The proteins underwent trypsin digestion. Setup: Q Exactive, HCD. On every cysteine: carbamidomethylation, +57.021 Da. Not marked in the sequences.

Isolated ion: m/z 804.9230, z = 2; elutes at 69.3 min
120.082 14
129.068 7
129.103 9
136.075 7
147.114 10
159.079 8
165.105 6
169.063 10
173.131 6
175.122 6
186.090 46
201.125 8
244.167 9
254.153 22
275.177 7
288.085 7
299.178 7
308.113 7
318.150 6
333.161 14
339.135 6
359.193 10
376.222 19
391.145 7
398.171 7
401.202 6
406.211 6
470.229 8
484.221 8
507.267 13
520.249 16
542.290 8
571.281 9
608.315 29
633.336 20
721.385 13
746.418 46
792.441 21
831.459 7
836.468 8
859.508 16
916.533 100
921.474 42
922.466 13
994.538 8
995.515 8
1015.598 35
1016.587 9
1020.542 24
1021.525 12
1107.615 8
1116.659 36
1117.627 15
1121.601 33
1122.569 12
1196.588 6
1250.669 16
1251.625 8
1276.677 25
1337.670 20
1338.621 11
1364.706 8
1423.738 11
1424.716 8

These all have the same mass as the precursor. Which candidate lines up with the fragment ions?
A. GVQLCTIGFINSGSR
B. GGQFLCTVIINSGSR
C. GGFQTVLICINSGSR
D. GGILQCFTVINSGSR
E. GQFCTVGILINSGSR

E, sequence GQFCTVGILINSGSR.

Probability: 99%
Interpreted peaks: 120.082 imm F, 169.063 b2-NH3, 173.131 internal-TV-CO, 175.122 y1, 186.090 b2, 201.125 internal-TV, 333.161 b3, 406.211 y4, 520.249 y5, 633.336 y6, 746.418 y7, 859.508 y8, 916.533 y9, 1015.598 y10, 1116.659 y11, 1276.677 y12, 1423.738 y13